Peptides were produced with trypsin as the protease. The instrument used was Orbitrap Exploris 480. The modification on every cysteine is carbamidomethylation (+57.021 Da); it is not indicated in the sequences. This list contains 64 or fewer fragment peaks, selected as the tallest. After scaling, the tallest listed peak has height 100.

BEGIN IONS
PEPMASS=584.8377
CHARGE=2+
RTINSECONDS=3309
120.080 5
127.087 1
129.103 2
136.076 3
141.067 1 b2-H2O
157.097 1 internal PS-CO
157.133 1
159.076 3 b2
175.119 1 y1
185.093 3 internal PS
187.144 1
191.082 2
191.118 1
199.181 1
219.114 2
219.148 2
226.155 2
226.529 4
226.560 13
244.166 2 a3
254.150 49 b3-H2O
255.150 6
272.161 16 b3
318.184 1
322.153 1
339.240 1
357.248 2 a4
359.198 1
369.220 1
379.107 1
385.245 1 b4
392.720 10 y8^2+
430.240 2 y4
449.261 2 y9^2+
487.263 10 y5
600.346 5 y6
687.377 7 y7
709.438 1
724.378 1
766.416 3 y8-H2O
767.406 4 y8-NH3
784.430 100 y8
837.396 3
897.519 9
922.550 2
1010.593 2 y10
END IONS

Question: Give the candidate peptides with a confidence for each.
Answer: GTILPSLGASPR - almost certain

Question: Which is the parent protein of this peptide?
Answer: NAD-specific glutamate dehydrogenase (DAEQUDRAFT_669360, A0A165QKH6, Daedalea quercina), residues 578 to 589; it is shared, with other genes numbering 1.

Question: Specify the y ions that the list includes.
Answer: y1, y4, y5, y6, y7, y8, y9 and y10.

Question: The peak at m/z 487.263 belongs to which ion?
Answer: m/z 487.263 is due to y5, that is, the last 5 residues (GASPR), charge 1+.